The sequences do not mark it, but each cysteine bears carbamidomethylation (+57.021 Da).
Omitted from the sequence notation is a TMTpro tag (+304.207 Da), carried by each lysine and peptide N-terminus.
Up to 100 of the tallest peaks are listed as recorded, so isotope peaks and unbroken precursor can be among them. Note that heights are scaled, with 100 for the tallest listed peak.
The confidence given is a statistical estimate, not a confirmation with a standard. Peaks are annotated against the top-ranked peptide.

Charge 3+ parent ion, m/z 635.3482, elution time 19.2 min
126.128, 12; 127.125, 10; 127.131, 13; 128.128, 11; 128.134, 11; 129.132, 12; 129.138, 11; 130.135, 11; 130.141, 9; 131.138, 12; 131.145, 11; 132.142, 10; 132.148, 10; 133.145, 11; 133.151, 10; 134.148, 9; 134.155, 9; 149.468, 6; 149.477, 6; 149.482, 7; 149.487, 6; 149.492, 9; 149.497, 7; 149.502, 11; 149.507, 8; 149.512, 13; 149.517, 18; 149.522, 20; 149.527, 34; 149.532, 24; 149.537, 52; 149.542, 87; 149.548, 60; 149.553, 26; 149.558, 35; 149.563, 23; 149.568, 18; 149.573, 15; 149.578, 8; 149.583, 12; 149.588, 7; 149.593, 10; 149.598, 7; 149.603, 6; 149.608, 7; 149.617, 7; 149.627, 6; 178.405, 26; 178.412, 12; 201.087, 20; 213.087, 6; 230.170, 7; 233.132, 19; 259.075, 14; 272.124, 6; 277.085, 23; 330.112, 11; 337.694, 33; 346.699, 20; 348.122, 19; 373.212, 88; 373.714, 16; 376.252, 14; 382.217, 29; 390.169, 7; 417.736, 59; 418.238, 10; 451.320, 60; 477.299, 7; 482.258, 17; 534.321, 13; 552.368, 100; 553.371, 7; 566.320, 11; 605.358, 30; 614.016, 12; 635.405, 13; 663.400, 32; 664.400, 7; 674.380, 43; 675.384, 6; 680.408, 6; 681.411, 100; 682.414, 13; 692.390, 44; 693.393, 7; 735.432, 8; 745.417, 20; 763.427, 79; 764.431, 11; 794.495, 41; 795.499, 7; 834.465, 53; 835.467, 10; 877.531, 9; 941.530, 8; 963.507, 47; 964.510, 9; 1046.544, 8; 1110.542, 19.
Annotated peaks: 451.320 -> y1; 552.368 -> y2; 681.411 -> y3; 794.495 -> y4; 941.530 -> y5; 376.252 -> b1; 477.299 -> b2; 534.321 -> b3; 605.358 -> b4; 692.390 -> b5; 763.427 -> b6; 834.465 -> b7; 963.507 -> b8; 1110.542 -> b9; 663.400 -> y3-18; 877.531 -> y5-64; 674.380 -> b5-18; 745.417 -> b6-18; 1046.544 -> b9-64; 664.400 -> a5; 735.432 -> a6; 614.016 -> p-64^3; 272.124 -> int AAE; 330.112 -> int AEM[Oxidation]-18; 348.122 -> int AEM[Oxidation]; 390.169 -> int EM[Oxidation]I; 126.128 -> reporter; 127.125 -> reporter; 127.131 -> reporter; 128.128 -> reporter; 128.134 -> reporter; 129.132 -> reporter; 129.138 -> reporter; 130.135 -> reporter; 130.141 -> reporter; 131.138 -> reporter; 131.145 -> reporter; 132.142 -> reporter; 132.148 -> reporter; 133.145 -> reporter; 133.151 -> reporter; 134.148 -> reporter; 134.155 -> reporter; 553.371 -> y2+i; 675.384 -> b5-18+i; 682.414 -> y3+i; 693.393 -> b5+i; 764.431 -> b6+i; 795.499 -> y4+i; 835.467 -> b7+i; 964.510 -> b8+i
Top hit: ATGASAAEM[Oxidation]IETK - 99%
Calculated monoisotopic mass: 1903.0218 Da
Precursor mass error: +0.5 ppm
Share of listed intensity explained: 52%
Bond coverage: 12 of 12
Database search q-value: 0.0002
Species: Homo sapiens
Measured neutral mass: 1903.023 Da
Residues the ladder does not order: none

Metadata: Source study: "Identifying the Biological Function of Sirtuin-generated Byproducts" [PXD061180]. The sample comes from Homo sapiens. Experimental condition: strain: HCT116; material: cell lysate; extract: soluble fraction after 48-58 °C heat gradient; multiplexed treatments: water control, O-acetyl-ADP-ribose, ADP-ribose, nicotinamide, NAD, AMP (1 mM each). The proteins had been digested by trypsin. Instrument: Orbitrap Fusion Lumos (fragmentation by HCD).